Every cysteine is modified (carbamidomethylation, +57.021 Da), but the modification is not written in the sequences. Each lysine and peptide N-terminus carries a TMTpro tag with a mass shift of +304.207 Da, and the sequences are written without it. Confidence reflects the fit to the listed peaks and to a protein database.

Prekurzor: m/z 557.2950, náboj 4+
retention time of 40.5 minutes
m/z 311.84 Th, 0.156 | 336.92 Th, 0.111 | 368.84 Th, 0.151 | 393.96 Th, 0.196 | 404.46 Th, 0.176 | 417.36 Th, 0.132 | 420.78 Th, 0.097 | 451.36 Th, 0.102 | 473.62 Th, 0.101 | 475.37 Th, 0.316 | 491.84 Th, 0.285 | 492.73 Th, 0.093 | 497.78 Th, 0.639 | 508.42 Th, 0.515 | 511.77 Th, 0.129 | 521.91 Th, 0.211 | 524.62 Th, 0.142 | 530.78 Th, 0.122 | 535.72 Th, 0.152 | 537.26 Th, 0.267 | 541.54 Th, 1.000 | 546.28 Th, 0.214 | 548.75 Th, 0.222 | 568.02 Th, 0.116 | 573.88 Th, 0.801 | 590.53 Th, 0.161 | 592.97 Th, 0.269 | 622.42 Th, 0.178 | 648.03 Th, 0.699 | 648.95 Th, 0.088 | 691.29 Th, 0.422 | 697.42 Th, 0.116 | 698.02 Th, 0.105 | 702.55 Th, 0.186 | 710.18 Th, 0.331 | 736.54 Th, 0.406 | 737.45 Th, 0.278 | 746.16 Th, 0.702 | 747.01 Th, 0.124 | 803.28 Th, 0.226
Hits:
  VAM(+15.99)NPVDHPHGGGEGK (0.99)
Modified residues: oxidation on M3 | Molecular formula: C83[13C]14H154N24[15N]4O29S | Precursor error: +0.0 ppm | Share of listed intensity explained: 53% | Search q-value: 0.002 | From protein: Large ribosomal subunit protein uL2 (rplB, A0A5P2DLZ8) | Location: 224-239 | Protein's organism: Streptomyces venezuelae | Neutral mass: 2225.151 Da | Termini: one end was not made by the enzyme | Stretches of unproven order: V1-A2, P9-H10, G11-E14
Fragment matches:
y1 451.36
y2 508.42
y8++ 521.91
y9++ 590.53
y10++ 648.03
y11++ 697.42
y12++ 746.16
y12+++ 497.78
y13++ 803.28
b2 475.37
b3 622.42
b4 736.54
b10++ 710.18
b14+++ 573.88
b8++ or b15+++ 592.97

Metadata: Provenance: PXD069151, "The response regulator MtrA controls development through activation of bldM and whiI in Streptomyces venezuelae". The sample analysed here came from Streptomyces venezuelae. The study asks how the response regulator MtrA controls development in Streptomyces venezuelae, whose deletion mutant is bald on R2YE but sporulates on MYM agar. Wild-type and mtrA deletion strains were grown on MYM or R2YE (without glucose) agar and compared by TMT-multiplexed proteomics. Mycelium from 5-day agar colonies lysed (SDS, French press, boiling), methanol/chloroform precipitated, trypsin digested, TMT16plex (12 channels) labelled, pooled, high-pH reversed-phase fractionated, analysed on Orbitrap Eclipse with RTS. Sample details: strain: NRRL B-65442; material: mycelium from agar colonies; time: 5 days; mixed channels: wild type and mtrA deletion, each on MYM agar and R2YE agar; genome: NZ_CP018074.1. The digestion used trypsin. Peptides were fragmented with CID and the spectra were recorded on Orbitrap Eclipse. Fragment m/z values are accurate only to about 0.5.